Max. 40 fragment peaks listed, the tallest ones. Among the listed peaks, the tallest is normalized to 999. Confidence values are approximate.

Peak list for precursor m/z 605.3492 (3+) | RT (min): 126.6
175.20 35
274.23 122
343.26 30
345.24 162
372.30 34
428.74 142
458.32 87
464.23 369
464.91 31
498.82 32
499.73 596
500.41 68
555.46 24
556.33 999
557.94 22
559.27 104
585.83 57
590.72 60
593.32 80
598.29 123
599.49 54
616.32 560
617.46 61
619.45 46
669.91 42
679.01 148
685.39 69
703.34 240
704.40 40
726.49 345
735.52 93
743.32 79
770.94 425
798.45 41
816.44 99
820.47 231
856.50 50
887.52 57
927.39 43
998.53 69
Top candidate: [+229.1629]-QGAEGALAALSGTLAVR (99%)
Intensity explained: 92%
Bonds covered: 11 of 16
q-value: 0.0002
Source protein: Pre-mRNA-splicing factor RBM22 (PAPYR_4879, A0ABQ8UN12)
Location: 271-287
Organism: Paratrimastix pyriformis
Neutral mass: 1813.026 Da
Order not fixed by the main ion series: Q1-A6
Labelled peaks: [(175.20, "y1"), (274.23, "y2"), (345.24, "y3"), (428.74, "b7^2+"), (458.32, "y4"), (464.23, "b8^2+"), (499.73, "b9^2+"), (556.33, "b10^2+"), (559.27, "y5"), (598.29, "b4-NH3 or y6-H2O"), (616.32, "y6"), (617.46, "y6 isotope"), (619.45, "b12-H2O^2+"), (669.91, "b13-H2O^2+"), (679.01, "b13^2+"), (685.39, "y7-H2O"), (703.34, "y7"), (704.40, "y7 isotope"), (726.49, "b14-H2O^2+"), (735.52, "b14^2+"), (743.32, "b6"), (770.94, "b15^2+"), (798.45, "y8-H2O"), (816.44, "y8"), (820.47, "b16^2+"), (856.50, "b7"), (887.52, "y9"), (927.39, "b8"), (998.53, "b9")]

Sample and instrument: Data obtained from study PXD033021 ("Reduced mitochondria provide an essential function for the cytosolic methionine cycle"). The origin of the sample is Paratrimastix pyriformis. Conditions of this sample: material: cells; tmt channels: differential centrifugation subcellular fractions (LOPIT). Protease: trypsin. Fragmentation was carried out by CID, with Orbitrap Fusion as the instrument. MS2 resolution: low (0.5 m/z tolerance).